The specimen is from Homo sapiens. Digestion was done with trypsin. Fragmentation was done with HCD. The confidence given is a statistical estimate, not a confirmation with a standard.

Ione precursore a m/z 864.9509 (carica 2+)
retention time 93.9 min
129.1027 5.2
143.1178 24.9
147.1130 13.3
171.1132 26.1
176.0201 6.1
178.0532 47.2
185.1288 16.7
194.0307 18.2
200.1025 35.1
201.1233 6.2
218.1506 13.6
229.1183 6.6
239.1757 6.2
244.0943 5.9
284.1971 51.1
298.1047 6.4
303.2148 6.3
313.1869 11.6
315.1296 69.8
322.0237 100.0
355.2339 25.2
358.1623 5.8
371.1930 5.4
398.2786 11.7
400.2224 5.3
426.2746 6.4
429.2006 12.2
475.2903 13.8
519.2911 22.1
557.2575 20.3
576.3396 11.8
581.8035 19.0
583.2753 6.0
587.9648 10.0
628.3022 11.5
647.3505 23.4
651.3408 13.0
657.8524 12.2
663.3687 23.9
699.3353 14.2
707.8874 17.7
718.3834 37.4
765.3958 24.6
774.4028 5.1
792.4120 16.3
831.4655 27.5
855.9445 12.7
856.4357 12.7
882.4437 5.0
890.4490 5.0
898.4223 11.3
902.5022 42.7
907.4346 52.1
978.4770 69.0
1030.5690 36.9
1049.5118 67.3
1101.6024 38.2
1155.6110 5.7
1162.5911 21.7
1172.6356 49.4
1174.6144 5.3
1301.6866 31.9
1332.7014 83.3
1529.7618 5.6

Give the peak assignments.
129.10  y(1)-H2O+
147.11  y(1)+
185.13  AL internal
200.10  b(2)+
201.12  DL-CO internal
229.12  DL internal
244.09  QD internal
298.10  b(3)-NH3+
303.21  y(2)+
313.19  QAL internal
315.13  b(3)+
358.16  DLE internal
400.22  LAQS internal
429.20  DLEA internal
519.29  y(4)+
557.26  b(5)+
628.30  b(6)+
647.35  y(5)+
651.34  y(12)++
699.34  b(7)+
707.89  y(13)++
718.38  y(6)+
765.40  y(14)++
831.47  y(7)+
855.94  precursor-H2O++
856.44  precursor-NH3++
898.42  b(9)+
902.50  y(8)+
1030.57  y(9)+
1101.60  y(10)+
1155.61  y(11)-NH3+
1172.64  y(11)+
1301.69  y(12)+
1529.76  y(14)+

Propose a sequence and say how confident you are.
1) AQDLEAAQALAQSERK, 99%

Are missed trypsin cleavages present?
1 in total, after R15.

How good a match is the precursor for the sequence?
We calculate m/z 864.9474, so the error is +4.1 ppm.

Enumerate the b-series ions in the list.
b2, b3, b5, b6, b7 and b9.